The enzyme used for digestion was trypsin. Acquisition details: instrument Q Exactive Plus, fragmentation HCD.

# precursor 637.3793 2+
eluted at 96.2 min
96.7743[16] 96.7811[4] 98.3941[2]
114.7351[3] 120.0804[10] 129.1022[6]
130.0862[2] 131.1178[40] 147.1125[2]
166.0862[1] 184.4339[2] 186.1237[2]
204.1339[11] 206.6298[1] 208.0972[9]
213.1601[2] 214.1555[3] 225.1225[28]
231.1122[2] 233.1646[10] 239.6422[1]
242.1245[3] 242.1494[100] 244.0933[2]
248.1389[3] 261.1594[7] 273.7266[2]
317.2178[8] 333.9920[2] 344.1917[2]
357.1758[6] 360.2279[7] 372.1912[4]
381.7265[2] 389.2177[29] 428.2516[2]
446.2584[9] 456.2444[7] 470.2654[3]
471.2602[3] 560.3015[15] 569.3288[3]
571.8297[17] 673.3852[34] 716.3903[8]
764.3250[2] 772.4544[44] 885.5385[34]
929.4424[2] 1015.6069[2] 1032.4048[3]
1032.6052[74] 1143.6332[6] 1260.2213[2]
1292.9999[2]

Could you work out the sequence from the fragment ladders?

Neutral precursor mass: 1272.744 Da, from m/z 637.3793 at charge 2+.

Start at 19.018 (water plus a proton) and follow the y series from the C-terminus:
y1 147.1125: +128.0947 = K
y2 204.1339: +57.0214 = G
y3 317.2178: +113.0839 = L/I
y4 446.2584: +129.0406 = E
y5 560.3015: +114.0431 = N
y6 673.3852: +113.0837 = L/I
y7 772.4544: +99.0692 = V
y8 885.5385: +113.0841 = L/I
y9 1032.6052: +147.0667 = F
Last y -> MH+ (whole peptide): 241.15 = a gap, perhaps L/I + Q

The b ladder begins at 1.007 (a proton) and is read from the N-terminus:
b2 242.1494: +241.1421 = a gap, perhaps L/I + Q
b3 389.2177: +147.0683 = F

Putting the steps together: [241.1421 Da]FLVLNELGK. This is not a full sequence. Leu and Ile weigh the same, so both are written L.

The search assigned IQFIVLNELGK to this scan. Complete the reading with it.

241.1421 = IQ (calculated 241.143)
The whole peptide comes to 1272.744 Da, against 1272.744 measured.

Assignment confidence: 0.99
Peak labels: 147.1125 y1; 204.1339 y2; 317.2178 y3; 446.2584 y4; 560.3015 y5; 673.3852 y6; 772.4544 y7; 885.5385 y8; 1032.6052 y9; 242.1494 b2; 389.2177 b3; 129.1022 y1-H2O; 130.0862 y1-NH3; 186.1237 y2-H2O; 428.2516 y4-H2O; 1143.6332 y10-NH3; 571.8297 y10-H2O²⁺; 225.1225 b2-NH3; 372.1912 b3-NH3; 214.1555 a2; 213.1601 internal-IV; 233.1646 internal-FI-CO; 244.0933 internal-NE; 261.1594 internal-FI; 357.1758 internal-LNE; 360.2279 internal-FIV; 456.2444 internal-VLNE; 120.0804 imm(F)